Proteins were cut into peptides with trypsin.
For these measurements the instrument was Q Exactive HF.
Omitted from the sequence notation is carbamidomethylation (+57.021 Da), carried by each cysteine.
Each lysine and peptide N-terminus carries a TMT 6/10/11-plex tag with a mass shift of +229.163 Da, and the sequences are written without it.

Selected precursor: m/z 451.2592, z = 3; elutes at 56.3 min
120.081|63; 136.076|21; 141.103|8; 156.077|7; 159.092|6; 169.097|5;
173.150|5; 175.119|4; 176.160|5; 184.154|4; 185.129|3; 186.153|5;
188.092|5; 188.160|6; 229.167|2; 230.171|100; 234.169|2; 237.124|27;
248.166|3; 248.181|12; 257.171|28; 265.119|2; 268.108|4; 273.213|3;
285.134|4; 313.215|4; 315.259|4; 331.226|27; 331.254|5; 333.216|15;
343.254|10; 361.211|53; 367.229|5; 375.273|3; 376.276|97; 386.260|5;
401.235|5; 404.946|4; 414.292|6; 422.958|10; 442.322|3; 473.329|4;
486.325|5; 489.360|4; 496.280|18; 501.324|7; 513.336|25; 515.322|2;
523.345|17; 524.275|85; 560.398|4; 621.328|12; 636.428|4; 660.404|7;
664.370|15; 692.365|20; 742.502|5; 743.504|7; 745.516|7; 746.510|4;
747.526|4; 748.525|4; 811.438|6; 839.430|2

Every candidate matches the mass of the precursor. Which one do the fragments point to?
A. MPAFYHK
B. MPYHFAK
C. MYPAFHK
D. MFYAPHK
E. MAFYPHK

It's C: MYPAFHK. How many b and y ions match? 6 for A, 4 for B, 10 for C, 6 for D and 6 for E.

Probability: 0.99
Interpreted peaks:
376.276,y(1)
513.336,y(2)
257.171,y(2)++
660.404,y(3)
496.280,y(6)++
361.211,b(1)
524.275,b(2)
621.328,b(3)
692.365,b(4)
839.430,b(5)
333.216,a(1)
664.370,a(4)
811.438,a(5)
141.103,internal PA-CO
169.097,internal PA
285.134,internal FH
120.081,immonium F
136.076,immonium Y
230.171,whole tag